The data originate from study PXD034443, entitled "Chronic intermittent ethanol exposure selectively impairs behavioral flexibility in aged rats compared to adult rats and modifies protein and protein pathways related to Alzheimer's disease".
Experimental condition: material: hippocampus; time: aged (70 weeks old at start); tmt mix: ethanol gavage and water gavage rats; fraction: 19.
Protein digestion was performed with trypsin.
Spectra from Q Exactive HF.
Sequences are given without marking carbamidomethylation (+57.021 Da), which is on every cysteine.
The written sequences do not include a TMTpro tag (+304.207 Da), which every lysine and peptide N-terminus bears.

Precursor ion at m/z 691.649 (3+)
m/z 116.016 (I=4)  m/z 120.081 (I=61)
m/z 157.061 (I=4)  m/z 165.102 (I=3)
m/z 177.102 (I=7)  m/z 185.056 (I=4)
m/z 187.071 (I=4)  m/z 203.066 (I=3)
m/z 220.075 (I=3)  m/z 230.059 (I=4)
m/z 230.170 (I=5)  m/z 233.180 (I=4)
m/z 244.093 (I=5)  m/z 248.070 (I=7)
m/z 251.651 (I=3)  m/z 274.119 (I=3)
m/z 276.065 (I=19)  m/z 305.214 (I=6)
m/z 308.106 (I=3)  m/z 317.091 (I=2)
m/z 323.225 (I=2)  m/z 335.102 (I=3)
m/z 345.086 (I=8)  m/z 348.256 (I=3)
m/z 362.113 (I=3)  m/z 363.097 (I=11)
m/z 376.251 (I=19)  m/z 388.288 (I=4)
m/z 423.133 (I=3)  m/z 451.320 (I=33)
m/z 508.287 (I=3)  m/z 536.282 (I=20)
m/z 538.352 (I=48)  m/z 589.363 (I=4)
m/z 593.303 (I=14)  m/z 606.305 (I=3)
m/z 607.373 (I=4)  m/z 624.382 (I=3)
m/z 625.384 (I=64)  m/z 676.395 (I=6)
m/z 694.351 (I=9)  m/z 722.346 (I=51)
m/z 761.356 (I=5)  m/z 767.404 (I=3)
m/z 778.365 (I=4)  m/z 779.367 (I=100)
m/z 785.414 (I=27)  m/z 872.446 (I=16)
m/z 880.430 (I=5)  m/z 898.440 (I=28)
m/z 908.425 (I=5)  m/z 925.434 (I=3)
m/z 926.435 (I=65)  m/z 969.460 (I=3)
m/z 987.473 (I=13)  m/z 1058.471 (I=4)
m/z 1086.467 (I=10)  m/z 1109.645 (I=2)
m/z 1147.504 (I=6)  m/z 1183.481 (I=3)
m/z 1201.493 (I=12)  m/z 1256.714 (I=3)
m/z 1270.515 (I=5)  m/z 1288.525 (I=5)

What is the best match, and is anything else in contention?
* ACGEGFCDSCSSK (prob. 99%)

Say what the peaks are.
451.320: y1 +K, 538.352: y2 +S, 625.384: y3 +S, 785.414: y4 +C, 872.446: y5 +S, 987.473: y6 +D, 1147.504: y7 +C, 376.251: b1 +A, 536.282: b2 +C, 593.303: b3 +G, 722.346: b4 +E, 779.367: b5 +G, 926.435: b6 +F, 1086.467: b7 +C, 1201.493: b8 +D, 1288.525: b9 +S, 607.373: y3-H2O, 767.404: y4-H2O, 969.460: y6-H2O, 761.356: b5-H2O, 908.425: b6-H2O, 1183.481: b8-H2O, 1270.515: b9-H2O, 348.256: a1, 508.287: a2, 694.351: a4, 898.440: a6, 1058.471: a7, 185.056: DS-H2O internal, 187.071: GE internal, 203.066: DS internal, 220.075: SC-CO internal, 230.059: SC-H2O internal, 244.093: GEG internal, 248.070: SC internal, 276.065: CD internal, 308.106: FC internal, 317.091: SCS-H2O internal, 335.102: SCS internal, 345.086: CDS-H2O internal, 363.097: CDS internal, 423.133: FCD internal, 120.081: immonium F, 305.214: whole tag

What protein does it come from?
Zinc finger FYVE domain-containing protein 1 (Zfyve1, D4A3T4), residues 622 to 634.